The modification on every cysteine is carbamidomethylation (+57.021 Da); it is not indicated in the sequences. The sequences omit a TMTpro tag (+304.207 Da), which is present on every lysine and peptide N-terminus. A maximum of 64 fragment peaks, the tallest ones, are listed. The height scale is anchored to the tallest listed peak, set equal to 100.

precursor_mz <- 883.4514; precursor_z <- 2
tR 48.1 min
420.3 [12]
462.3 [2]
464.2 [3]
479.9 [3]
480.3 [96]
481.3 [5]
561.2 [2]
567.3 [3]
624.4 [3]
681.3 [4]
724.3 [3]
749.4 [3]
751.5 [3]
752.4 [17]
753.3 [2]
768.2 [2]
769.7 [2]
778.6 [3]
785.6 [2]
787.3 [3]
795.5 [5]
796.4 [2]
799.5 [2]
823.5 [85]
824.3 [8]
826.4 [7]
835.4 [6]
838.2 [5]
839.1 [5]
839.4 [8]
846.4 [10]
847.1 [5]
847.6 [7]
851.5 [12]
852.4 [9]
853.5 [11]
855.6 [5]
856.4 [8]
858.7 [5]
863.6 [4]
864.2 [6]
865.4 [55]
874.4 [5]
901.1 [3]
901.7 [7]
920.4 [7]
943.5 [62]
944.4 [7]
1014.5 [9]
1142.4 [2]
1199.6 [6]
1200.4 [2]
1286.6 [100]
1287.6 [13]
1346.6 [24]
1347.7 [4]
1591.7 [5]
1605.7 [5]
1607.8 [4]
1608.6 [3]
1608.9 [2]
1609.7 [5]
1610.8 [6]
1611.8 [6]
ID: DFGGAAPPPGDPAHR
Estimated confidence: 0.99
Modifications: only the fixed ones | Elemental formula: C72[13C]7H117N21[15N]2O23 | Theoretical neutral mass: 1764.8868 Da | Explained intensity: 69% | Bond coverage: 10 of 14 | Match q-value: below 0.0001 | Protein: Phospholipid-binding protein (KY5_1697, A0A291Q5F3) | Position in protein: 117-131
What each peak is:
420.3 [12] (b1)
462.3 [2] (y4-H2O)
464.2 [3] (unassigned)
479.9 [3] (unassigned)
480.3 [96] (y4)
481.3 [5] (y4 isotope)
561.2 [2] (unassigned)
567.3 [3] (b2)
624.4 [3] (b3)
681.3 [4] (b4)
724.3 [3] (unassigned)
749.4 [3] (y7)
751.5 [3] (unassigned)
752.4 [17] (b5)
753.3 [2] (b5 isotope)
768.2 [2] (unassigned)
769.7 [2] (unassigned)
778.6 [3] (unassigned)
785.6 [2] (unassigned)
787.3 [3] (unassigned)
795.5 [5] (a6)
796.4 [2] (unassigned)
799.5 [2] (unassigned)
823.5 [85] (b6)
824.3 [8] (b6 isotope)
826.4 [7] (unassigned)
835.4 [6] (unassigned)
838.2 [5] (unassigned)
839.1 [5] (unassigned)
839.4 [8] (unassigned)
846.4 [10] (y8)
847.1 [5] (unassigned)
847.6 [7] (unassigned)
851.5 [12] (unassigned)
852.4 [9] (unassigned)
853.5 [11] (unassigned)
855.6 [5] (unassigned)
856.4 [8] (unassigned)
858.7 [5] (unassigned)
863.6 [4] (unassigned)
864.2 [6] (unassigned)
865.4 [55] (unassigned)
874.4 [5] (precursor-H2O++)
901.1 [3] (unassigned)
901.7 [7] (unassigned)
920.4 [7] (b7)
943.5 [62] (y9)
944.4 [7] (y9 isotope)
1014.5 [9] (y10)
1142.4 [2] (unassigned)
1199.6 [6] (y13)
1200.4 [2] (y13 isotope)
1286.6 [100] (b11)
1287.6 [13] (b11 isotope)
1346.6 [24] (y14)
1347.7 [4] (y14 isotope)
1591.7 [5] (b14)
1605.7 [5] (unassigned)
1607.8 [4] (unassigned)
1608.6 [3] (unassigned)
1608.9 [2] (unassigned)
1609.7 [5] (unassigned)
1610.8 [6] (unassigned)
1611.8 [6] (unassigned)

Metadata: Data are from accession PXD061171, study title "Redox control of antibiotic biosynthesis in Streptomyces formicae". Species sampled: Streptomyces formicae. Sample conditions: material: whole-cell biomass; medium: SFM agar; time: 5 days growth. enzyme=trypsin. MS instrument: Orbitrap Eclipse | fragmentation: CID. The fragment scans are low resolution (about ±0.5 m/z).